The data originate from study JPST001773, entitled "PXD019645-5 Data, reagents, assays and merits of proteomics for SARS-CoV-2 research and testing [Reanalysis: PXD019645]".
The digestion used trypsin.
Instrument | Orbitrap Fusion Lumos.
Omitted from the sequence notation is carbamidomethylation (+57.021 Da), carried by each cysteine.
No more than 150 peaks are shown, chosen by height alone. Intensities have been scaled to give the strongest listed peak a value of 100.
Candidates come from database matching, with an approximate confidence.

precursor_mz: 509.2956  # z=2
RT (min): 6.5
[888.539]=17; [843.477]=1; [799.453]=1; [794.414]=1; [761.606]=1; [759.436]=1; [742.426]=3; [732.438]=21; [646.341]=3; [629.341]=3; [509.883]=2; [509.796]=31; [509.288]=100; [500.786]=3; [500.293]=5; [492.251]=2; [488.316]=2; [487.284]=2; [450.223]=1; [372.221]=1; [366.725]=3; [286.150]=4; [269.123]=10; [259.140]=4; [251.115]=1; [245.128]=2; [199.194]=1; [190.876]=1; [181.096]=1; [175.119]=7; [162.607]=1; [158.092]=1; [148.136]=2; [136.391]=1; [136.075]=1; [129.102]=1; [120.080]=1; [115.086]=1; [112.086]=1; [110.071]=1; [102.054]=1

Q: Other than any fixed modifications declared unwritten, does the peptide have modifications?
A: No modifications to list.

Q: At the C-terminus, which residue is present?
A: R = arginine.

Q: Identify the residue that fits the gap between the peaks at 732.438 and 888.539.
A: With a residue mass of 156.101, arginine (R) matches the gap of 156.101.

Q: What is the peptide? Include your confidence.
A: ERPFVLTR, probability 0.99

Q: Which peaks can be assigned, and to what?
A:
y1 +R: 175.12
y4 +VLT: 488.32
y6 +PF: 732.44
y6 2+: 366.73
y7 +R: 888.54
b2 +ER: 286.15
b5 +PFV: 629.34
b6 +L: 742.43
b7 +T: 843.48
y1-NH3: 158.09
y2-NH3: 259.14
y3-NH3: 372.22
b2-NH3: 269.12
a1: 102.05
parent-H2O 2+: 500.29
parent-NH3 2+: 500.79
internal PF: 245.13
imm R-NH3: 112.09
imm F: 120.08

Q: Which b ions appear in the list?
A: b2, b5, b6 and b7.

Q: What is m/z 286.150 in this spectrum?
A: Assignment for m/z 286.150: b2, i.e. the first 2 residues (ER), charge 1+.

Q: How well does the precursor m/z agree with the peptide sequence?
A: m/z (calc) = 509.2956; error = -0.1 ppm.

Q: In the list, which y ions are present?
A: y1, y4, y6 and y7.